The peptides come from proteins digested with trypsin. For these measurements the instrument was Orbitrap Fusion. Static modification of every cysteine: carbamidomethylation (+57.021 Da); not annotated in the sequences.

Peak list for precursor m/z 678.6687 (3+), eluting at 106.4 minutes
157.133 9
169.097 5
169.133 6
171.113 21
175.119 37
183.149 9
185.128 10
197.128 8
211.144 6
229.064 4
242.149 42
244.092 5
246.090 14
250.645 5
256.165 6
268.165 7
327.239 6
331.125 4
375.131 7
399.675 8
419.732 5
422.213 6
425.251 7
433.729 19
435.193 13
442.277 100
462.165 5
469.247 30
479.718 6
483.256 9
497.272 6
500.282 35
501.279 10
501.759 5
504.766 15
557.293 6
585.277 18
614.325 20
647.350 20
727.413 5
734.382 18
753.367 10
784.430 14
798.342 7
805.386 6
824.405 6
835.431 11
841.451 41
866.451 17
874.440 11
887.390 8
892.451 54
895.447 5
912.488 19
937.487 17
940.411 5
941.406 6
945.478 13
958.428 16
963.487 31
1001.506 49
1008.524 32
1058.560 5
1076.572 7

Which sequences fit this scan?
{"MNESPLGSAALAGTSFPIDR": "99%"}

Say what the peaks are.
892.451 = y8, 242.149 = internal-LAG, 175.119 = y1, 500.282 = y4, 963.487 = y9, 647.350 = y5, 734.382 = y6, 958.428 = b10, 246.090 = b2, 945.478 = y9-H2O, 874.440 = y8-H2O, 835.431 = y7, 483.256 = y4-NH3, 887.390 = b9, 1076.572 = y10, 268.165 = internal-PLG, 375.131 = b3, 798.342 = b8-H2O, 941.406 = b10-NH3, 256.165 = internal-AAL, 497.272 = internal-PLGSAA, 462.165 = b4, 940.411 = b10-H2O, 1058.560 = y10-H2O, 250.645 = y4++, 229.064 = b2-NH3, 331.125 = internal-NES

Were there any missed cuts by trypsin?
No, none.

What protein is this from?
Argininosuccinate lyase (argH, Q5LXC0, Ruegeria pomeroyi), residues 195 to 214.

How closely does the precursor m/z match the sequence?
Calculated m/z 678.6702 implies an error of -2.2 ppm.

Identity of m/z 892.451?
The identity of the m/z 892.451 peak is y8: the last 8 residues (GTSFPIDR), charge 1+.